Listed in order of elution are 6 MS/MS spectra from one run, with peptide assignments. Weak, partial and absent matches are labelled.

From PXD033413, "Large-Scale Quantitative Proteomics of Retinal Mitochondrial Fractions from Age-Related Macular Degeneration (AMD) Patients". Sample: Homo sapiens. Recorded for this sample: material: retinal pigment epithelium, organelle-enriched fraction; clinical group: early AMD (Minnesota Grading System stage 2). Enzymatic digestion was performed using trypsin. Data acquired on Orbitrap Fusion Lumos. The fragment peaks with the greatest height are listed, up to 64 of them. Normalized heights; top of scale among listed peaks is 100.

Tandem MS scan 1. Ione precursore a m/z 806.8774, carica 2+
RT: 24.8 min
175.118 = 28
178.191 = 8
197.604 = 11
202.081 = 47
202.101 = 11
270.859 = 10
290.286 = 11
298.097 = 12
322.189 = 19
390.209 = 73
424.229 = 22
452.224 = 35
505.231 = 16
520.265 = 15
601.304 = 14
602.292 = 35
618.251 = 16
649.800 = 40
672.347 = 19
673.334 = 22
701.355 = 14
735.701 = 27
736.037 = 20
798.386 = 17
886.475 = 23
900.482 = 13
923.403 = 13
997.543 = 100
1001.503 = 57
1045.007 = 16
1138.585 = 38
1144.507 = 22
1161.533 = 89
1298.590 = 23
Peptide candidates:
1) SNIHC[+57.0215]N[+0.9840]TIAPNAGSR [fair]
2) SNIHC[+57.0215]NTIAPN[+0.9840]AGSR [speculative]
Peak labels (best match): 1161.533 y11, 390.209 y4, 1001.503 y10, 202.081 b2, 649.800 y12^2+, 452.224 b4, 175.118 y1, 886.475 y9, 1298.590 y12, 1144.507 y11-NH3, 424.229 a4, 672.347 y7, 601.304 y6, 923.403 b8-H2O, 298.097 internal HC[+57.0215]

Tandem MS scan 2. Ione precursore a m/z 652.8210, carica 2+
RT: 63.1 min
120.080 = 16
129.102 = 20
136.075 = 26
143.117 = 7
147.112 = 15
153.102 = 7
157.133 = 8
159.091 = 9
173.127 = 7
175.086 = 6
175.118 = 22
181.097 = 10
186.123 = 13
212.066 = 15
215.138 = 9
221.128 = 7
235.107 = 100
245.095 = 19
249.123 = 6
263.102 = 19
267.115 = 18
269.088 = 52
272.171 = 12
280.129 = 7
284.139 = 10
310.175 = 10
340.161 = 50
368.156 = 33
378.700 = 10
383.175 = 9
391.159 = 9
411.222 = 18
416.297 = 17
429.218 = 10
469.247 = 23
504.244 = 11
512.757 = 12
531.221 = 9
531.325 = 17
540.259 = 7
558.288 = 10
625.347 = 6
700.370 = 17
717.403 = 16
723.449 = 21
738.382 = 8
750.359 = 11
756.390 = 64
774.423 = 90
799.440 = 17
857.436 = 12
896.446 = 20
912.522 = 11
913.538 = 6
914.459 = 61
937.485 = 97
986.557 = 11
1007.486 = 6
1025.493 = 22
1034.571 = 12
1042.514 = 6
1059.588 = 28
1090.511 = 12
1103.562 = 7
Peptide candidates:
1) GN[-17.0265]GGVYGWDLKR [fair]
Peak labels: 937.485 y7, 774.423 y6, 269.088 b4, 340.161 a5, 368.156 b5, 136.075 Imm-Y, 469.247 y7^2+, 175.118 y1, 416.297 y3, 531.325 y4, 700.370 y5-NH3, 717.403 y5, 212.066 b3, 531.221 b6, 159.091 Imm-W

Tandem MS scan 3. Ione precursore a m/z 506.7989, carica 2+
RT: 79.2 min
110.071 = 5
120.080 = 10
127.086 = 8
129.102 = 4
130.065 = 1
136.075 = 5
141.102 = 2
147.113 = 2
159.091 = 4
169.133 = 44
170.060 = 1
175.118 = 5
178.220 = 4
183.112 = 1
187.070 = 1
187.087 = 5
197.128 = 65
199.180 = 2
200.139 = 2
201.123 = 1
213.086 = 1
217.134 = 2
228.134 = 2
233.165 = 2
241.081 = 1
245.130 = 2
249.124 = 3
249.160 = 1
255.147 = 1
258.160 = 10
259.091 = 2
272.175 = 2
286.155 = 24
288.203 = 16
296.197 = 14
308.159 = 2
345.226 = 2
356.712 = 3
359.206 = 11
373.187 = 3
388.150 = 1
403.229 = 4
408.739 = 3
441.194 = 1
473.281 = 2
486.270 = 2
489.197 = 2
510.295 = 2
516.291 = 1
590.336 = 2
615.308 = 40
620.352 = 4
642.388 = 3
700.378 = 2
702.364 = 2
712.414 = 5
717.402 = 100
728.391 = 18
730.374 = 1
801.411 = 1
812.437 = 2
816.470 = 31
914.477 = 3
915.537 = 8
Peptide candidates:
1) PVVPFQLGR [firm]
Peak labels: 717.402 y6, 197.128 b2, 169.133 a2, 816.470 y7, 296.197 b3, 359.206 y6^2+, 120.080 Imm-F, 915.537 y8, 175.118 y1, 620.352 y5, 408.739 y7^2+, 373.187 internal PFQ, 700.378 y6-NH3, 473.281 y4, 245.130 internal PF, 217.134 internal PF-CO, 345.226 y3, 486.270 internal PFQL

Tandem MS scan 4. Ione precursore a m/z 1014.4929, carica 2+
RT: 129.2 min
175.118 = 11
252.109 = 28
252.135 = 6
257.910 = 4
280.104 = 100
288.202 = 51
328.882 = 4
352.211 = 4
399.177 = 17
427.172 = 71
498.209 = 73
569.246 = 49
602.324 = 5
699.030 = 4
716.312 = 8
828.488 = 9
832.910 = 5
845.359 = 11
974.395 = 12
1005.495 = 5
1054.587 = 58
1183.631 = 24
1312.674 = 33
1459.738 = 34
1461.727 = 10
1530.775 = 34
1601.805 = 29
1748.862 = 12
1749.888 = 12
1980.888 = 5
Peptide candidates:
1) [+27.9949]-GGHFAAFEEPELLAQDIR [good]
Peak labels: 280.104 b3, 498.209 b5, 427.172 b4, 1054.587 y9, 288.202 y2, 569.246 b6, 1459.738 y12, 1530.775 y13, 1312.674 y11, 1601.805 y14, 252.109 a3, 1183.631 y10, 399.177 a4, 974.395 b9, 1748.862 y15, 175.118 y1, 845.359 b8, 828.488 y7, 716.312 b7, 602.324 y5, 1005.495 parent-H2O^2+

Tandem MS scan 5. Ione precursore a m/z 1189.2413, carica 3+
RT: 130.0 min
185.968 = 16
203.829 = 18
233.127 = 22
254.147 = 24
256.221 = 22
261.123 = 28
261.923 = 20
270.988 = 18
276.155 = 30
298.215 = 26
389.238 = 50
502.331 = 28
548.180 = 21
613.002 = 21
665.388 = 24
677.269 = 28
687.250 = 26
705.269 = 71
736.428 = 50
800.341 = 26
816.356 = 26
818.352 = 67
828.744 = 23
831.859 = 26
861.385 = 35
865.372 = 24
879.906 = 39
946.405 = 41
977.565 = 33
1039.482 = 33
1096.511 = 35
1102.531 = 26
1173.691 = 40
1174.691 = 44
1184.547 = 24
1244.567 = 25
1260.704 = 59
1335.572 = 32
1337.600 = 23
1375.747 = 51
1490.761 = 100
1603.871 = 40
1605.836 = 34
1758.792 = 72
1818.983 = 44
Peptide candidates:
1) ESGYMHIQC[+57.0215]TKPDTVGSALN[+0.9840]DSPVGLAAYILEK [firm]
Peak labels: 1490.761 y14, 705.269 b6, 818.352 b7, 1260.704 y12, 1375.747 y13, 736.428 y6, 389.238 y3, 1818.983 y18, 1174.691 y11 isotope, 946.405 b8, 1173.691 y11, 1603.871 y15, 977.565 y9, 1335.572 b11, 276.155 y2, 502.331 y4, 677.269 a6, 816.356 b14-NH3^2+, 800.341 b7-H2O, 687.250 b6-H2O, 865.372 b15-H2O^2+, 665.388 y5

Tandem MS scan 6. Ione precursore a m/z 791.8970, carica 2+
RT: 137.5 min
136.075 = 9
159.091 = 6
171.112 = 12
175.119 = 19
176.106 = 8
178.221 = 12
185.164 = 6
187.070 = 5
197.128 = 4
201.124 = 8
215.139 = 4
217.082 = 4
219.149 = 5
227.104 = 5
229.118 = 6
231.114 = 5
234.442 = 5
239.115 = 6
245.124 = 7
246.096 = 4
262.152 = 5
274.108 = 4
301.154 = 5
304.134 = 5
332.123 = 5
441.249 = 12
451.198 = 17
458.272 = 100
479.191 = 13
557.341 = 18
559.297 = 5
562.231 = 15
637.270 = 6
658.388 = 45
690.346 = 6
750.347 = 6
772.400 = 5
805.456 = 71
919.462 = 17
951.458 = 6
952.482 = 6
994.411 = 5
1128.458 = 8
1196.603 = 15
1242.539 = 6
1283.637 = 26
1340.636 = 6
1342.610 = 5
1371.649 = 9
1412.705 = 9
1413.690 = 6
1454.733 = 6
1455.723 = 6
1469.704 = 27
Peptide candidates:
1) IGESD[-18.0106]FFFTVPVSR [good]
Peak labels: 458.272 y4, 805.456 y7, 658.388 y6, 1469.704 y13, 1283.637 y11, 175.119 y1, 557.341 y5, 1196.603 y10, 479.191 internal SD[-18.0106]FF, 171.112 b2, 441.249 y4-NH3, 201.124 internal TV, 245.124 y2-NH3, 187.070 internal GE, 262.152 y2, 332.123 internal SD[-18.0106]F, 197.128 internal VP, 217.082 internal ES